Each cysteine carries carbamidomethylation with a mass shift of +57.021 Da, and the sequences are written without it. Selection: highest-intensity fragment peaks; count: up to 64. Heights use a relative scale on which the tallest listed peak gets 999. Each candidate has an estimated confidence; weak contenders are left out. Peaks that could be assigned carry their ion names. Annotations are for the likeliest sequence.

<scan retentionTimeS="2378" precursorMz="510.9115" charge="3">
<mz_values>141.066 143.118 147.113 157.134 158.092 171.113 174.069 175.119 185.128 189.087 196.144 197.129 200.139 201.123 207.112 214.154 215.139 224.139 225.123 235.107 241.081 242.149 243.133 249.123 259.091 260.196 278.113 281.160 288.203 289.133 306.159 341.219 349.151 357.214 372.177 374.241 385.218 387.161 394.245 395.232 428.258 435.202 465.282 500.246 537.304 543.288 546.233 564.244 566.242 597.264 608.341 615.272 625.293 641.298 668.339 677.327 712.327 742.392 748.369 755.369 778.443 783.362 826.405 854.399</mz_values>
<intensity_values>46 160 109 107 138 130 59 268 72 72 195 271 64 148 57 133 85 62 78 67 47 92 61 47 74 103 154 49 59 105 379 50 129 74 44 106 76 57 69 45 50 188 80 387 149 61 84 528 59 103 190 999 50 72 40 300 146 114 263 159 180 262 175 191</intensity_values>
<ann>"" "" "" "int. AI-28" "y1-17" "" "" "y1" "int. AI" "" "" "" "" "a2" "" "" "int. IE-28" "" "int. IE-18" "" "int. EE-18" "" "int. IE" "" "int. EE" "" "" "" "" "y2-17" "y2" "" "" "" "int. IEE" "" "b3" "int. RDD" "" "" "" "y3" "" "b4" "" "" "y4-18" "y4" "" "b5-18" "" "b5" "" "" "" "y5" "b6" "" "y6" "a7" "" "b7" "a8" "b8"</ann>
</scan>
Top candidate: DLRDDPAAIEEMR
Confidence: 0.99
Theoretical neutral mass: 1529.7144 Da
Backbone bonds with an ion: 10 of 12
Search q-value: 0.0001
Protein: GTP-binding protein rho2 (MMYC01_208075, A0A175VTI8)
Residues: 125-137
Species: Madurella mycetomatis
Residues whose order the peaks leave open: D1-R3

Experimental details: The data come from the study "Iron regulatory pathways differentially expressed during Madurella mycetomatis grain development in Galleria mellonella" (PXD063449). Sample organism: Madurella mycetomatis. Sample conditions: strain: MM55; material: mycelia; treatment: iron limitation; time: 7 days; medium: iron-deplete yeast nitrogen base with glucose and glutamine, pH 6.5; extract: SDS lysate, FASP tryptic digest. The digesting enzyme was trypsin. Acquisition details: instrument Q Exactive, fragmentation HCD.